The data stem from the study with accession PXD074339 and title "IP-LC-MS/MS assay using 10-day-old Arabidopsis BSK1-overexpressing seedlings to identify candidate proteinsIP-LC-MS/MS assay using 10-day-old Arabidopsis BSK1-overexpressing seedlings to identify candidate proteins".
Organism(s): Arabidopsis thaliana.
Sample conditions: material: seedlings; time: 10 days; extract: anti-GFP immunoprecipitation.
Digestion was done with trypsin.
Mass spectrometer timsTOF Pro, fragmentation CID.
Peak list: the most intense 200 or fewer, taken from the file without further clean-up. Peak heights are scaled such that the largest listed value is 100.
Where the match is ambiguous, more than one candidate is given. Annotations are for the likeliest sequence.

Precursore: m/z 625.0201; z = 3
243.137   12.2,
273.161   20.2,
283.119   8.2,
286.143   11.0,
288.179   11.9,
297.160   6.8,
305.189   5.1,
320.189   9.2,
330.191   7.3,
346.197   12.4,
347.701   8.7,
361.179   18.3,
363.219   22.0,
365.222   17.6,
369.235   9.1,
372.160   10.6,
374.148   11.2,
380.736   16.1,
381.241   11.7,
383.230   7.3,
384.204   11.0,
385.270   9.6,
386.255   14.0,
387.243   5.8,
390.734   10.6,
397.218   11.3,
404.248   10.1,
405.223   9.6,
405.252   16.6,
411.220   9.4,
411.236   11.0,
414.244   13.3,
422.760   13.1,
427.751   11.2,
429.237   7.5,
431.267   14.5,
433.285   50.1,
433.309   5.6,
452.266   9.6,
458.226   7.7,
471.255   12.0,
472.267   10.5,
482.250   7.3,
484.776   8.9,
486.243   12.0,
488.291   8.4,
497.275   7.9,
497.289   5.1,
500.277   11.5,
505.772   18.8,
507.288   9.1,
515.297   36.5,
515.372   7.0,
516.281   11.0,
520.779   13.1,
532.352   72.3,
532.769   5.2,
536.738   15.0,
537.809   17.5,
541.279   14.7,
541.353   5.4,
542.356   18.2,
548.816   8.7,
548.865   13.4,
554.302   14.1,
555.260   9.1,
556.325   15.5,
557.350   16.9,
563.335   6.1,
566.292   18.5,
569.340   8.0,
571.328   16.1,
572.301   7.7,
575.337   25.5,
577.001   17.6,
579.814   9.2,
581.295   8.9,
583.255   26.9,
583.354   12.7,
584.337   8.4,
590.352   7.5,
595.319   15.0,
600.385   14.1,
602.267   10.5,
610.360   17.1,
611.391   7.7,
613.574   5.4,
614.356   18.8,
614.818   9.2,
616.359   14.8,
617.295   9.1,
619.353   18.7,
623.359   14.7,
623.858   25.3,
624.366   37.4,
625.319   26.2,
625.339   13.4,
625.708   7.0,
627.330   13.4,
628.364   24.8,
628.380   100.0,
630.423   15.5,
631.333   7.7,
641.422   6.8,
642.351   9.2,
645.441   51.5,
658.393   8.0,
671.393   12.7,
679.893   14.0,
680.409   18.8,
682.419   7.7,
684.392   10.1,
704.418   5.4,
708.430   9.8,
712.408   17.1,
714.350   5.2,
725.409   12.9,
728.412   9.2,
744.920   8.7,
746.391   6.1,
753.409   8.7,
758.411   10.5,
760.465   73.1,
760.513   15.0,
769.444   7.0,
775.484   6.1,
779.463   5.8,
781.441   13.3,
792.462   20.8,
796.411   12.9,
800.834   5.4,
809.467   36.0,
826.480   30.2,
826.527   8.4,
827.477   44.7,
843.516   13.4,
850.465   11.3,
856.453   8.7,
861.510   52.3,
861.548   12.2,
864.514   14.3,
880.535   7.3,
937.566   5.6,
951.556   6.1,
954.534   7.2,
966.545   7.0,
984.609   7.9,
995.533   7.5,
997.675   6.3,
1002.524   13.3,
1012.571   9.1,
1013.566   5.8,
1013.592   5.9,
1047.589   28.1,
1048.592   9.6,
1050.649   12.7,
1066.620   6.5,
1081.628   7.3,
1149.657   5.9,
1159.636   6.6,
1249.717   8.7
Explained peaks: y3 = 305.189, y4 = 433.285, y5 = 532.352, y6 = 645.441, y7 = 760.465, y7^2+ = 380.736, y8 = 861.510, y8^2+ = 431.267, y9 = 1047.589, y11^2+ = 623.359, y12^2+ = 679.893, b3 = 273.161, b6 = 628.364, b7 = 725.409, b7^2+ = 363.219, b8 = 826.480, b9 = 1012.571, b11^2+ = 614.818, y8-H2O = 843.516, y9-H2O^2+ = 515.297, y11-H2O^2+ = 614.356, y12-NH3^2+ = 671.393, y14-NH3^2+ = 792.462, b5-H2O = 497.275, b6-H2O = 610.360, b8-NH3^2+ = 405.223, b9-NH3 = 995.533, p-NH3^3+ = 619.353, int(TDIV) = 429.237, int(PTWT) = 486.243, int(PTWTDI) = 714.350, y7^2+ isotope = 381.241, b9 isotope = 1013.566, y9 isotope = 1048.592
Ranking: {"SGKIELPTWTDIVKTGK": "almost certain"}
Elemental formula: C85H141N21O26
Explained intensity: 32%
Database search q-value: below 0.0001
Measured neutral mass: 1872.038 Da